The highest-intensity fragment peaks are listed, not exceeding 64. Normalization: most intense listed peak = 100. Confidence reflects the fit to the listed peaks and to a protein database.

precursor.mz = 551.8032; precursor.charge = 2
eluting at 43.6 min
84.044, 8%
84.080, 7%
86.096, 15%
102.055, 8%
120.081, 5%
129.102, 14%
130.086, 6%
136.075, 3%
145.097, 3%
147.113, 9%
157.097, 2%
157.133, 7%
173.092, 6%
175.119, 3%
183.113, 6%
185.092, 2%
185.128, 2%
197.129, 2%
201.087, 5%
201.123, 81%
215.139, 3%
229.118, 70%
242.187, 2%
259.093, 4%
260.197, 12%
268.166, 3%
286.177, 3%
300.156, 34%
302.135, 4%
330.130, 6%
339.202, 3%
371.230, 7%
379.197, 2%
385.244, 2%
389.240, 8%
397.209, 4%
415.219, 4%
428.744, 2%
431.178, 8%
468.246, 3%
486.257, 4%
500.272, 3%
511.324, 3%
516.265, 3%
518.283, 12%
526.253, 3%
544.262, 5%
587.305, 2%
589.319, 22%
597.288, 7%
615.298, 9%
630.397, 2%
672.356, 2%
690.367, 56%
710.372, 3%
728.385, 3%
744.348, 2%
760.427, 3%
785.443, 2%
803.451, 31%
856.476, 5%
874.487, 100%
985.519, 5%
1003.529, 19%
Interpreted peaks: 147.11 (y1 +K) | 260.20 (y2 +L) | 389.24 (y3 +E) | 518.28 (y4 +E) | 589.32 (y5 +A) | 690.37 (y6 +T) | 803.45 (y7 +L) | 874.49 (y8 +A) | 1003.53 (y9 +E) | 229.12 (b2 +VE) | 300.16 (b3 +A) | 129.10 (y1-H2O) | 130.09 (y1-NH3) | 242.19 (y2-H2O) | 371.23 (y3-H2O) | 500.27 (y4-H2O) | 672.36 (y6-H2O) | 785.44 (y7-H2O) | 856.48 (y8-H2O) | 428.74 (y8-H2O 2+) | 985.52 (y9-H2O) | 201.12 (a2) | 145.10 (int. TA-CO) | 157.13 (int. AL-CO) | 173.09 (int. TA) | 185.13 (int. AL) | 197.13 (int. LT-H2O) | 201.09 (int. EA) | 215.14 (int. LT) | 259.09 (int. EE) | 268.17 (int. ALT-H2O) | 286.18 (int. ALT) | 302.14 (int. TAE) | 330.13 (int. AEE) | 415.22 (int. EALT) | 431.18 (int. TAEE) | 84.04 (imm E-H2O) | 84.08 (imm K-NH3) | 86.10 (imm L/I) | 102.06 (imm E)
Possible sequences: {"VEALTAEELK": "99%"}
Mods: none
Mass error: +0.1 ppm
Explained intensity: 87%
Bond coverage: 9 of 9
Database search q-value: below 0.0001
Taxon: Pisum sativum
Residues the ladder does not order: none

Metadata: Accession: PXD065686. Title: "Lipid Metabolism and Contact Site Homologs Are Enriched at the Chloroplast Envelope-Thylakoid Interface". The biological source of the sample is Lathyrus oleraceus. Pea chloroplasts were lysed, and membranes were separated on discontinuous then continuous sucrose gradients. Fractions were TCA-precipitated, gel-loaded and digested in-gel with trypsin. Peptides were run by nano-LC-MS/MS on a CSH C18 column with an Orbitrap Eclipse and searched with Mascot. The sample: material: chloroplast membrane fraction; extract: sucrose gradient membrane fraction, in-gel tryptic digest. Protein cleavage by trypsin. The mass spectrometer used for acquisition was Orbitrap Eclipse.